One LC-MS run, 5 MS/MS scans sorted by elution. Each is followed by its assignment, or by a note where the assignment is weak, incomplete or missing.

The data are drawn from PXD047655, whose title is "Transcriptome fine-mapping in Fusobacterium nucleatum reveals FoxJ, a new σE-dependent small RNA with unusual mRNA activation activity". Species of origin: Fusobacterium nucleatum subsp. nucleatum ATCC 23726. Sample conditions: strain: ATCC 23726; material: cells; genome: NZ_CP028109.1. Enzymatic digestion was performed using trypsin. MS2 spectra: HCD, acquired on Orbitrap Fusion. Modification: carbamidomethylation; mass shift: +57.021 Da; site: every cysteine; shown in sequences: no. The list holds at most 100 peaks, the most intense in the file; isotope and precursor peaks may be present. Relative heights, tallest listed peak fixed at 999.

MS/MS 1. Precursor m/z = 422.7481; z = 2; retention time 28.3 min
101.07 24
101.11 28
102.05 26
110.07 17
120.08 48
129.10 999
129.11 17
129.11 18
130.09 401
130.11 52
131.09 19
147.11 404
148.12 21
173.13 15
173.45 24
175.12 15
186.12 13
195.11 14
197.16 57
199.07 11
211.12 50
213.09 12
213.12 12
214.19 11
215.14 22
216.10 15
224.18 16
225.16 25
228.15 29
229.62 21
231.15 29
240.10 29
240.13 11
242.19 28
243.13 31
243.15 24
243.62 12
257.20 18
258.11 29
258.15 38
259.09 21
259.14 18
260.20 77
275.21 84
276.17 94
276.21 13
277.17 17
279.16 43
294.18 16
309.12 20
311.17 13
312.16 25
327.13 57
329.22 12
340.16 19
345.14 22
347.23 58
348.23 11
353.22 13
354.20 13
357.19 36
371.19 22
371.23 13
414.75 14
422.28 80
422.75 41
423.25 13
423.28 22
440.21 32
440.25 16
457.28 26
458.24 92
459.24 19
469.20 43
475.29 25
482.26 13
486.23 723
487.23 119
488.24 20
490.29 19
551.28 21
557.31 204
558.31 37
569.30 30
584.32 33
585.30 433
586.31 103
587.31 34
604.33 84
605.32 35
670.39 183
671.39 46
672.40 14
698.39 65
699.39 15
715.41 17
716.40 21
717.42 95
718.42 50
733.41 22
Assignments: 147.11 (y1), 260.20 (y2), 259.09 (b2), 486.23 (b4), 243.62 (b4(2+)), 585.30 (b5), 698.39 (b6), 129.10 (y1-H2O), 130.09 (y1-NH3), 242.19 (y2-H2O), 469.20 (b4-NH3), 102.05 (a1), 458.24 (a4), 557.31 (a5), 670.39 (a6), 422.75 (p(2+)), 357.19 (internal-EAR), 101.11 (K immonium), 131.09 (y1-NH3+i), 148.12 (y1+i), 423.25 (p(2+)+i), 459.24 (a4+i), 487.23 (b4+i), 488.24 (b4+2i), 558.31 (a5+i), 586.31 (b5+i), 587.31 (b5+2i), 671.39 (a6+i), 672.40 (a6+2i), 699.39 (b6+i)
Ranked matches:
1. Q[Deamidated]EARVIK: 70%
Measured neutral mass: 843.482 Da

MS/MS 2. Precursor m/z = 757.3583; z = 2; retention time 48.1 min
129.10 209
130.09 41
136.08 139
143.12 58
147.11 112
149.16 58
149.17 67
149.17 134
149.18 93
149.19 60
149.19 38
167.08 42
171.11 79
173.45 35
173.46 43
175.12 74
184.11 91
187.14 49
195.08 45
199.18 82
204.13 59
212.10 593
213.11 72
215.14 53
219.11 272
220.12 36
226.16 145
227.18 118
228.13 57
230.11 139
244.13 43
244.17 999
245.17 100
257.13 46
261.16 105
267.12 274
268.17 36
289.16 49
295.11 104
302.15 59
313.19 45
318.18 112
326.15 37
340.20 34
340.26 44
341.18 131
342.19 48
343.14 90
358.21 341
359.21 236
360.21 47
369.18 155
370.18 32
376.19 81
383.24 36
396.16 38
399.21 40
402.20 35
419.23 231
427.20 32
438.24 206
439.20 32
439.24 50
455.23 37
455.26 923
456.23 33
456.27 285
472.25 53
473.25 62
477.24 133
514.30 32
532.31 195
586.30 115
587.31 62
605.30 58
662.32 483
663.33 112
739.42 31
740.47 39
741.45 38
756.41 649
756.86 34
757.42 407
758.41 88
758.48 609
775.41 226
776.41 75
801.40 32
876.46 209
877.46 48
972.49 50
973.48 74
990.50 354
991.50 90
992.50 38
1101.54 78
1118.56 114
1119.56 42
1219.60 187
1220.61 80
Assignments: 175.12 (y1), 289.16 (y3), 376.19 (y4), 477.24 (y5), 605.30 (y6), 662.32 (y7), 775.41 (y8), 876.46 (y9), 990.50 (y10), 1118.56 (y11), 1219.60 (y12), 295.11 (b2), 396.16 (b3), 972.49 (y10-H2O), 973.48 (y10-NH3), 1101.54 (y11-NH3), 267.12 (a2), 136.08 (Y immonium), 663.33 (y7+i), 776.41 (y8+i), 877.46 (y9+i), 991.50 (y10+i), 992.50 (y10+2i), 1119.56 (y11+i), 1220.61 (y12+i)
Ranked matches:
1. YMTQNTLGQTSGGR: 99%
Error: +2.0 ppm; Backbone bonds with an ion: 11 of 13; Measured neutral mass: 1512.702 Da

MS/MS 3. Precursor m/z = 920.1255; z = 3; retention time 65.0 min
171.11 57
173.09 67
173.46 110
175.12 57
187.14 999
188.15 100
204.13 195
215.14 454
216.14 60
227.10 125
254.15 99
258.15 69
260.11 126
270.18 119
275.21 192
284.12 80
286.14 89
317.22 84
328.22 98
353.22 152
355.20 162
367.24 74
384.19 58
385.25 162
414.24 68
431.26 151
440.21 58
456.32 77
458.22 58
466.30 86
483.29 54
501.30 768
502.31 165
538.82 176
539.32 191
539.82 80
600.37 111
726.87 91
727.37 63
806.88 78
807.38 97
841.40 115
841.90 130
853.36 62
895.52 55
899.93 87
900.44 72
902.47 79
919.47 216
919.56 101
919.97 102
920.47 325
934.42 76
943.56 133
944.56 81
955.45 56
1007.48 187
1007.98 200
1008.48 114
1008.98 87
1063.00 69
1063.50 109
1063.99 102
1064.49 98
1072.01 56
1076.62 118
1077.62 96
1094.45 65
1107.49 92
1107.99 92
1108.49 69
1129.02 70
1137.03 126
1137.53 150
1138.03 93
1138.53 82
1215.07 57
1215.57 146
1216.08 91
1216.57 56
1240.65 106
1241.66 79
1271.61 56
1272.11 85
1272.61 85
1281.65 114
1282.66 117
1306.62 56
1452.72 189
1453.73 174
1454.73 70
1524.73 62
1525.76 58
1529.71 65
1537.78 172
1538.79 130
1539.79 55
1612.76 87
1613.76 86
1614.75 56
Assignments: 275.21 (y2), 501.30 (y4), 600.37 (y5), 943.56 (y9), 1240.65 (y11), 1452.72 (y13), 726.87 (y13(2+)), 1612.76 (y14), 806.88 (y14(2+)), 899.93 (y16(2+)), 1007.48 (y18(2+)), 1137.03 (y20(2+)), 1215.07 (y22(2+)), 1271.61 (y23(2+)), 215.14 (b2), 328.22 (b3), 385.25 (b4), 483.29 (y4-H2O), 955.45 (y17-NH3(2+)), 1063.00 (y19-NH3(2+)), 367.24 (b4-H2O), 466.30 (b5-H2O), 187.14 (a2), 171.11 (internal-LG), 227.10 (internal-PE), 258.15 (internal-EK), 260.11 (internal-MQ), 270.18 (internal-LGV), 355.20 (internal-PEK), 188.15 (a2+i), 216.14 (b2+i), 502.31 (y4+i), 727.37 (y13(2+)+i), 807.38 (y14(2+)+i), 900.44 (y16(2+)+i), 944.56 (y9+i), 1007.98 (y18(2+)+i), 1008.48 (y18(2+)+2i), 1008.98 (y18(2+)+3i), 1063.50 (y19-NH3(2+)+i), 1063.99 (y19-NH3(2+)+2i), 1064.49 (y19-NH3(2+)+3i), 1137.53 (y20(2+)+i), 1138.03 (y20(2+)+2i), 1138.53 (y20(2+)+3i), 1215.57 (y22(2+)+i), 1216.08 (y22(2+)+2i), 1216.57 (y22(2+)+3i), 1241.66 (y11+i), 1272.11 (y23(2+)+i), 1272.61 (y23(2+)+2i), 1453.73 (y13+i), 1454.73 (y13+2i), 1613.76 (y14+i), 1614.75 (y14+2i)
Ranked matches:
1. TILGVMQSQSVCPDCHGTGKVPEKK picked at isotope +2: 99%
Backbone bonds with an ion: 13 of 24; Measured neutral mass: 2757.355 Da (M+2 peak)

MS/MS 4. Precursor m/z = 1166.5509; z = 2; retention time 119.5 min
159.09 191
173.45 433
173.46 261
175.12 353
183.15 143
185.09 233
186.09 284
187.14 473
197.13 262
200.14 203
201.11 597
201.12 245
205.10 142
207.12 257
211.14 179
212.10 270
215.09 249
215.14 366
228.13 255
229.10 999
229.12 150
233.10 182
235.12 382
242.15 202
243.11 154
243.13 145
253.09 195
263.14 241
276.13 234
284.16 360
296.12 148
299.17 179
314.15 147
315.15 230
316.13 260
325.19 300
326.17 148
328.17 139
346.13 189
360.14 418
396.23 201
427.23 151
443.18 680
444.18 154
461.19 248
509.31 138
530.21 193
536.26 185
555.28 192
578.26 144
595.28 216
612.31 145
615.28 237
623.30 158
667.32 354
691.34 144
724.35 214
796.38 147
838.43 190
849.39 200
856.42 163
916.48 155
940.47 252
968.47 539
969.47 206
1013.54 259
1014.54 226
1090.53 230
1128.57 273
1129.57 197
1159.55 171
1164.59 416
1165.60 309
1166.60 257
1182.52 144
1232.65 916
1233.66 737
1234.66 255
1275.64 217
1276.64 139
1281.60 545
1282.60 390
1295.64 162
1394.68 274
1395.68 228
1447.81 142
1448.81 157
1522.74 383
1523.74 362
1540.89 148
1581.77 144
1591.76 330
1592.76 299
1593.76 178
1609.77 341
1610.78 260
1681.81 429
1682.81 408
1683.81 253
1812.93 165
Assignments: 263.14 (y2), 201.12 (b2), 667.32 (b6), 968.47 (b9), 1281.60 (b12), 1394.68 (b13), 1522.74 (b14), 1609.77 (b15), 284.16 (b3-H2O), 1591.76 (b15-H2O), 796.38 (b15-H2O(2+)), 940.47 (a9), 1581.77 (a15), 969.47 (b9+i), 1282.60 (b12+i), 1395.68 (b13+i), 1523.74 (b14+i), 1592.76 (b15-H2O+i), 1593.76 (b15-H2O+2i), 1610.78 (b15+i)
Ranked matches:
1. VTTMPHPGFPTDLQSPMMTLM: 90%
Error: +4.3 ppm; Backbone bonds with an ion: 8 of 20; Measured neutral mass: 2331.087 Da

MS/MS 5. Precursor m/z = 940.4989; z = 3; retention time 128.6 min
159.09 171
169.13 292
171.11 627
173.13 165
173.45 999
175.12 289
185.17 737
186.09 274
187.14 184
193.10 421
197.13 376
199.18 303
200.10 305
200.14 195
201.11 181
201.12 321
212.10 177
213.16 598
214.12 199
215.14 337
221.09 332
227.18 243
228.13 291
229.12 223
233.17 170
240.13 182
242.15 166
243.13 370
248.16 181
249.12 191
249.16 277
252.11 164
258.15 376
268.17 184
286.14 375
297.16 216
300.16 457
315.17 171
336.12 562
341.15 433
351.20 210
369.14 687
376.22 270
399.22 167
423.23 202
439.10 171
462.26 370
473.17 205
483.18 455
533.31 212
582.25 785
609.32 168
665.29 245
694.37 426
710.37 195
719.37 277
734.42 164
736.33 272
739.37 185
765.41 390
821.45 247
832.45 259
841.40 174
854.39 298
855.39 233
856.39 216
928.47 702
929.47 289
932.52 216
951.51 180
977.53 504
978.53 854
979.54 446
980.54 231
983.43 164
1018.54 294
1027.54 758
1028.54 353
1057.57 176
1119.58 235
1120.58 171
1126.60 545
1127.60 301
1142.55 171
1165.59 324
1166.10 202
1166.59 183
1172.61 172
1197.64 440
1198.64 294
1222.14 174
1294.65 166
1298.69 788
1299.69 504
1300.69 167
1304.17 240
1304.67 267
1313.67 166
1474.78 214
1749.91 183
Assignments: 533.31 (y4), 719.37 (y6), 832.45 (y7), 1018.54 (y8), 1119.58 (y9), 1474.78 (y12), 1749.91 (y14), 1165.59 (y20(2+)), 1222.14 (y21(2+)), 213.16 (b2), 376.22 (b3), 932.52 (b9), 258.15 (y2-H2O), 1294.65 (y22-H2O(2+)), 185.17 (a2), 159.09 (W immonium), 1120.58 (y9+i), 1166.10 (y20(2+)+i), 1166.59 (y20(2+)+2i)
Ranked matches:
1. IVYLGDGITHFQLELTWLADRTEK picked at isotope +1: 99%
Backbone bonds with an ion: 11 of 23; Measured neutral mass: 2818.475 Da (M+1 peak)